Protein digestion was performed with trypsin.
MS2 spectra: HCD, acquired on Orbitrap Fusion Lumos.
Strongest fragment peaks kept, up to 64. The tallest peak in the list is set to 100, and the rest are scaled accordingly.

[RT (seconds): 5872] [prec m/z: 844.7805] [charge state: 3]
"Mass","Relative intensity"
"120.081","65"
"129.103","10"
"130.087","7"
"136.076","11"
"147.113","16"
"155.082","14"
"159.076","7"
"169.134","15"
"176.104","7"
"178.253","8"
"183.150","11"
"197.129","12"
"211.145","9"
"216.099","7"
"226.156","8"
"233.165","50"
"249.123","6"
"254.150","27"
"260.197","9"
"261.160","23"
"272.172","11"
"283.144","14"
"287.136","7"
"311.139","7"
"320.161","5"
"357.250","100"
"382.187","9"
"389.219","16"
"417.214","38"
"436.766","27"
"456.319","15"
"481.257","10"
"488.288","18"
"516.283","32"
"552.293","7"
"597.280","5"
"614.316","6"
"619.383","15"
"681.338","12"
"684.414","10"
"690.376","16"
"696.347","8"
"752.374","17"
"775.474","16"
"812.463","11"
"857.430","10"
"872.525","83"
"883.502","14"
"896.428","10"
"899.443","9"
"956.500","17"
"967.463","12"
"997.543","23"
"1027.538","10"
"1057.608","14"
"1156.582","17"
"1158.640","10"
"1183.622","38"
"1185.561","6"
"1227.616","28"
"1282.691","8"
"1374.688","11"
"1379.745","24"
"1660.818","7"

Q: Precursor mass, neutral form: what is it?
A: Result 2531.320 Da; calc: (m/z − 1.00728) × 3.

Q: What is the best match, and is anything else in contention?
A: FLSQPFHVAEAFTGQPGVYVPLK (prob. 98%)

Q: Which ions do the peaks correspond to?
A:
- 120.081: immonium F
- 129.103: y1-H2O
- 130.087: y1-NH3
- 136.076: immonium Y
- 147.113: y1
- 155.082: internal-PG
- 159.076: internal-TG
- 169.134: internal-VP-CO
- 183.150: internal-PL-CO
- 197.129: internal-VP
- 211.145: internal-PL
- 216.099: internal-SQ
- 233.165: a2
- 249.123: internal-FT
- 254.150: internal-PGV
- 260.197: y2
- 261.160: b2
- 287.136: internal-TGQ
- 320.161: internal-AFT
- 357.250: y3
- 382.187: internal-PFH
- 417.214: internal-PGVY
- 436.766: y8^2+
- 456.319: y4
- 481.257: internal-PFHV
- 516.283: internal-PGVYV
- 552.293: internal-PFHVA
- 614.316: b11^2+
- 619.383: y5
- 681.338: internal-PFHVAE
- 775.474: y7
- 857.430: b7
- 872.525: y8
- 899.443: b17-NH3^2+
- 956.500: b8
- 1027.538: b9
- 1057.608: y10
- 1156.582: b10
- 1227.616: b11
- 1374.688: b12
- 1660.818: b15
Likely co-fragmented peptide: YFPVWNAQGELLPR, 2+, precursor 845.44. Ions: y2 272.172, b2 311.139, y7 812.463, y8 883.502, y9 997.543, y10 1183.622, y11 1282.691, y12 1379.745